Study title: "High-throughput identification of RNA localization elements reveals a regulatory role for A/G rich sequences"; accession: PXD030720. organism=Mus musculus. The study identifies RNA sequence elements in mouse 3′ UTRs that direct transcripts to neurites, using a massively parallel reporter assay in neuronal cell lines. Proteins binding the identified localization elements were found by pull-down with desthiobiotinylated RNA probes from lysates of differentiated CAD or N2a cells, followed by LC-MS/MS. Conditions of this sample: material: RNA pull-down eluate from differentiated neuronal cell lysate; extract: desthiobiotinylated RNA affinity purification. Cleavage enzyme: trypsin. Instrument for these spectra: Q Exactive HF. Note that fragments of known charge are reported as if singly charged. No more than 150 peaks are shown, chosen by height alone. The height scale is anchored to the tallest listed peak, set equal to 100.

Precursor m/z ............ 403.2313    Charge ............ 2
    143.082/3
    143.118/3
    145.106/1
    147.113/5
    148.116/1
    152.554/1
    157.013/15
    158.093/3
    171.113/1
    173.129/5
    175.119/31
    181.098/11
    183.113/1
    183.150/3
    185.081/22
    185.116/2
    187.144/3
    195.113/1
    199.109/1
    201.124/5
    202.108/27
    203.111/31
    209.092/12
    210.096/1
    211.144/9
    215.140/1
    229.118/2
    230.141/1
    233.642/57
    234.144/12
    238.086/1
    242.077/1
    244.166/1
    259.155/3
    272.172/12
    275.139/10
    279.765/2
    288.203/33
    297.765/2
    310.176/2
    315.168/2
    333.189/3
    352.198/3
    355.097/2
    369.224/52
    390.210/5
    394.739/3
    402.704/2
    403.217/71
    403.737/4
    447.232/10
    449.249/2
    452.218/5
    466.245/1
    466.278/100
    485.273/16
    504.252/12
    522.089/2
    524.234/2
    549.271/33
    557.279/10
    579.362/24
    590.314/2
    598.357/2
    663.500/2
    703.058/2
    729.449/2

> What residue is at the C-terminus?
Arginine (R)

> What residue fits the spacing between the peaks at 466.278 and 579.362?
Spacing 113.084 -> leucine or isoleucine (L/I), residue mass 113.084.

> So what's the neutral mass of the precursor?
A neutral mass of 804.448 Da follows from (m/z − 1.00728) × 2.

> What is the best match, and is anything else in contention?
{"EPLPPPR": "very high"}

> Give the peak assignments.
y1-NH3 at 158.093 | y1 at 175.119 | int(PL-CO) at 183.150 | int(PP) at 195.113 | a2 at 199.109 | b2-H2O at 209.092 | b2-H2O isotope at 210.096 | int(PL) at 211.144 | y4^2+ at 233.642 | y4^2+ isotope at 234.144 | y2 at 272.172 | y3-NH3 at 352.198 | y3 at 369.224 | y4-NH3 at 449.249 | y4 at 466.278 | y5 at 579.362

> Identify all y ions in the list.
y1, y2, y3, y4 and y5.

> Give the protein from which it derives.
Pre-mRNA-splicing factor ISY1 homolog (Isy1, Q69ZQ2), residues 139 to 145; number of other genes with the same peptide: 1.